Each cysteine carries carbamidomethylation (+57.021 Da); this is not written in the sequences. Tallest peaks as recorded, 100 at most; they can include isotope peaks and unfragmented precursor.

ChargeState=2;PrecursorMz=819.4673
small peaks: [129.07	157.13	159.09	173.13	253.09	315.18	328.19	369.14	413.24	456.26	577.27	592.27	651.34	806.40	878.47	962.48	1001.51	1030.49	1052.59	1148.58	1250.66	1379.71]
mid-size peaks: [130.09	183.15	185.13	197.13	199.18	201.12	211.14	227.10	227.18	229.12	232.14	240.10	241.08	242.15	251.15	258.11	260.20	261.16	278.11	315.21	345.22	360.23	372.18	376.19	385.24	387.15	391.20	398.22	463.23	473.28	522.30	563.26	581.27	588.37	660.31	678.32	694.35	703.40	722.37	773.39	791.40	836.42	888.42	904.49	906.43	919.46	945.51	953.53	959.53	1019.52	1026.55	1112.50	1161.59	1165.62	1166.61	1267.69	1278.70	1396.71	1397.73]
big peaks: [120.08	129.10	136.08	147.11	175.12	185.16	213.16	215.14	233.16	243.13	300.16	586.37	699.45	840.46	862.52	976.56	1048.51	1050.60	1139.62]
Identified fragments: 1050.60 [y9]; 213.16 [b2]; 120.08 [Imm-F]; 185.16 [a2]; 840.46 [y7]; 129.10 [y1-H2O]; 147.11 [y1]; 360.23 [b3]; 376.19 [FLD internal]; 130.09 [y1-NH3]; 703.40 [y6]; 1278.70 [y11]; 463.23 [DPIH internal]; 1165.62 [y10]; 260.20 [y2]; 678.32 [PIHDNT internal]; 588.37 [y5]; 953.53 [y8]; 577.27 [PIHDN internal]; 1148.58 [y10-NH3]
Match: VLFLDPIHDNTLIK - very strong
Modifications: none | Chemical formula: C77H124N18O21 | Precursor mass error: +0.7 ppm | Bonds covered: 10 of 13
Probable second peptide in the scan: LADLIEM(+15.99)NAEYIAR, 2+, precursor 819.42. Ions: 175.12 [y1]; 185.13 [b2]; 300.16 [b3]; 413.24 [b4]; 522.30 [y4]; 651.34 [y5]; 836.42 [y7]; 1112.50 [y9]

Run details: In terms of species, the sample is from Schistosoma mansoni. Sample details: material: male head; time: adult, 45 days after mouse infection; sex: male. Cleavage enzyme: trypsin.